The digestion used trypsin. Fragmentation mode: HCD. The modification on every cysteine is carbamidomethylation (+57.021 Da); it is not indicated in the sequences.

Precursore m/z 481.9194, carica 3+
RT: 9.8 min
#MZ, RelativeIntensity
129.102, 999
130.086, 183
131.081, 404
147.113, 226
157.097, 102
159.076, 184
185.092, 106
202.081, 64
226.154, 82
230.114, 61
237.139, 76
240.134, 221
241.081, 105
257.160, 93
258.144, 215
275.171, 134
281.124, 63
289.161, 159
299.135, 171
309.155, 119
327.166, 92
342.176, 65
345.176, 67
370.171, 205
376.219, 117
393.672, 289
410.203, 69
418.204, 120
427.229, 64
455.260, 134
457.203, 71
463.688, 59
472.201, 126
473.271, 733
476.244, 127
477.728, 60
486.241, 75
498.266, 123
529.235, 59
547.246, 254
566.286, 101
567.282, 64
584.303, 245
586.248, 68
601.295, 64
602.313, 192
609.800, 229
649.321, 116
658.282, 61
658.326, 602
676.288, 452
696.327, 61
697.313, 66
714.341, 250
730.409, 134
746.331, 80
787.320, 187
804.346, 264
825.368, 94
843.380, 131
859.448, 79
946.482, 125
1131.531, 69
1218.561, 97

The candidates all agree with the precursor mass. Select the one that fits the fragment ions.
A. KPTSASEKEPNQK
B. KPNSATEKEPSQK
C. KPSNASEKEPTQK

Final answer: C, KPSNASEKEPTQK.

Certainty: very high
Fragment assignments:
147.11  y1
275.17  y2
376.22  y3
473.27  y4
237.14  y4++
602.31  y5
730.41  y6
859.45  y7
946.48  y8
566.29  y10++
609.80  y11++
658.33  y12++
226.15  b2
157.10  b3++
427.23  b4
498.27  b5
714.34  b7
486.24  b9++
649.32  b12++
129.10  y1-H2O
130.09  y1-NH3
257.16  y2-H2O
258.14  y2-NH3
455.26  y4-H2O
584.30  y5-H2O
410.20  b4-NH3
567.28  b6-H2O
696.33  b7-H2O
697.31  b7-NH3
477.73  b9-NH3++
476.24  prec-NH3+++
131.08  internal AS-CO
159.08  internal AS
185.09  internal PS
202.08  internal SN
230.11  internal TQ
281.12  internal PSN-H2O
299.14  internal PSN
309.16  internal PTQ-H2O
327.17  internal PTQ
345.18  internal SEK
370.17  internal PSNA
457.20  internal PSNAS
586.25  internal PSNASE